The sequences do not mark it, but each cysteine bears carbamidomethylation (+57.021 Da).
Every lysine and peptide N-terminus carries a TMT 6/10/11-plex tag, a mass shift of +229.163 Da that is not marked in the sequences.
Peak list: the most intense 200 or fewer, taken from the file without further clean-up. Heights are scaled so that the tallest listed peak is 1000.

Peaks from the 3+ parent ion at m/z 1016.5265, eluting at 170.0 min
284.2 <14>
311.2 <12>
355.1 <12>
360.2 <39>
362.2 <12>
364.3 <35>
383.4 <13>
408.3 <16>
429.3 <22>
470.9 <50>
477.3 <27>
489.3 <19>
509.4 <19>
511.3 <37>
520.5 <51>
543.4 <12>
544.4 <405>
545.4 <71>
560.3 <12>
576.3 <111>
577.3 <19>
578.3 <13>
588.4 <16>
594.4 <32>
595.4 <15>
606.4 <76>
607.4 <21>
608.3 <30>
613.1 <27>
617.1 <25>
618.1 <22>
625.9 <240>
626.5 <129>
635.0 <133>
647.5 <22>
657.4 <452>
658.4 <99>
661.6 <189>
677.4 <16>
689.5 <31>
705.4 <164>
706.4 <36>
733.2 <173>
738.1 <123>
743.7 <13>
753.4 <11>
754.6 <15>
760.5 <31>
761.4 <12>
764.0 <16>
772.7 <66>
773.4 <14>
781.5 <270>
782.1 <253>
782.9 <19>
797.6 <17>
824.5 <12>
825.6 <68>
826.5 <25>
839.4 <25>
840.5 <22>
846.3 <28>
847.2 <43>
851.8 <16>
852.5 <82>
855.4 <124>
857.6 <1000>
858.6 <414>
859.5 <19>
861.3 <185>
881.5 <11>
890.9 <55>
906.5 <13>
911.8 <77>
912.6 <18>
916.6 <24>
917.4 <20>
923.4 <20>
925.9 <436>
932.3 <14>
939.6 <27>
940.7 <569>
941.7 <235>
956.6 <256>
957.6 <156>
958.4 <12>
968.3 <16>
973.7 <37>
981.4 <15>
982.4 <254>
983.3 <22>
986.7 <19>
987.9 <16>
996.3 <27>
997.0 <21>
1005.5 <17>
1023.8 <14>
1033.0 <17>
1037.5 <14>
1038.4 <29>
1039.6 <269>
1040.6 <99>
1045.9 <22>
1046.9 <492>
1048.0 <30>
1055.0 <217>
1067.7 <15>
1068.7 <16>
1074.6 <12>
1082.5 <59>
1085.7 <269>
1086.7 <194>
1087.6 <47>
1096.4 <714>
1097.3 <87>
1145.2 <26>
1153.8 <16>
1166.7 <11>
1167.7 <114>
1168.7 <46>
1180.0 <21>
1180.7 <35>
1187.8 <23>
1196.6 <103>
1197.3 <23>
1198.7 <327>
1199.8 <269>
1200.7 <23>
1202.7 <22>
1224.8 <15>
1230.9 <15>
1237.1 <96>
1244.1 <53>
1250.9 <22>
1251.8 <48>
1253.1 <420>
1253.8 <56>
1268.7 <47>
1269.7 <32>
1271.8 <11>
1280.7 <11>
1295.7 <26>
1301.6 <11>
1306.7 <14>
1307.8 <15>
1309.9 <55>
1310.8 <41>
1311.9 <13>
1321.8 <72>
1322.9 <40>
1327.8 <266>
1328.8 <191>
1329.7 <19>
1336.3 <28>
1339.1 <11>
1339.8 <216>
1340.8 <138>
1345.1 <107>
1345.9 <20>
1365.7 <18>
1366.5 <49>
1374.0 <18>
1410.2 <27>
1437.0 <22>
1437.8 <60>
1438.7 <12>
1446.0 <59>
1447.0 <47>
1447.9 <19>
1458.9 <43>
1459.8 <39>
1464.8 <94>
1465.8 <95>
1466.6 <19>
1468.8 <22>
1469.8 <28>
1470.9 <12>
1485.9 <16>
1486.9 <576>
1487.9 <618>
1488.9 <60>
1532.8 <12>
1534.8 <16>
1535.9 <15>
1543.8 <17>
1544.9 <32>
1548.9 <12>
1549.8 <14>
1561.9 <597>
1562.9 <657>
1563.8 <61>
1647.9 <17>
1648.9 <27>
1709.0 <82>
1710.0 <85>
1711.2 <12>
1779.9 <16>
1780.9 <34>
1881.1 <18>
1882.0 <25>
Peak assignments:
360.2	y3 +GQR
576.3	y5 +SE
689.5	y6 +L
760.5	y7 +A
857.6	y8 +P
956.6	y9 +V
1085.7	y10 +E
1198.7	y11 +L
1327.8	y12 +E
1464.8	y13 +H
733.2	y13²⁺
1561.9	y14 +P
781.5	y14²⁺
1709.0	y15 +F
855.4	y15²⁺
1055.0	y19²⁺
1196.6	y22²⁺ +PAD
1253.1	y23²⁺ +L
429.3	b2 +AQ
544.4	b3 +D
657.4	b4 +L
825.6	b6 +PA
940.7	b7 +D
1039.6	b8 +V
1167.7	b9 +Q
1268.7	b10 +T
635.0	b10²⁺
1339.8	b11 +A
1486.9	b12 +F
861.3	b14²⁺ +PH
925.9	b15²⁺ +E
982.4	b16²⁺ +L
1046.9	b17²⁺ +E
1096.4	b18²⁺ +V
1237.1	b21²⁺ +PAL
1345.1	b23²⁺ +SE
939.6	y9-NH3
1544.9	y14-NH3
1251.8	b10-NH3
1321.8	b11-H2O
1469.8	b12-NH3
1458.9	a12
545.4	b3+i
577.3	y5+i
658.4	b4+i
761.4	y7+i
826.5	b6+i
858.6	y8+i
941.7	b7+i
957.6	y9+i
1040.6	b8+i
1086.7	y10+i
1168.7	b9+i
1199.8	y11+i
1269.7	b10+i
1322.9	b11-H2O+i
1328.8	y12+i
1340.8	b11+i
1465.8	y13+i
1470.9	b12-NH3+i
1487.9	b12+i
1562.9	y14+i
1710.0	y15+i
Candidate: AQDLPADVQTAFPHELEVPALSEGQR
Probability: 0.99
Other contenders: nothing close
PTMs: only the fixed ones; Chemical formula: C131[13C]4H212N35[15N]O44; Calculated mass: 3046.5563 Da; Precursor mass error: +0.5 ppm; Bond coverage: 20 of 25; From protein: Peroxisomal ATPase PEX6 (PEX6, Q13608); Protein positions: 576-601; Organism: Homo sapiens; Precursor neutral mass: 3046.558 Da

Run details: Sample species: Homo sapiens. Experimental condition: run type: fraction series; strain: Jurkat; material: cells; health: T-cell acute lymphoblastic leukemia cell line; time: 4 hours; tmt channels: vehicle (DMSO) x3, ALV1 1 µM, ALV2 1 µM; fraction: 11. Digestion of the proteins employed trypsin. Instrument and fragmentation method: Orbitrap Fusion Lumos, CID. MS2 resolution: low (0.5 m/z tolerance).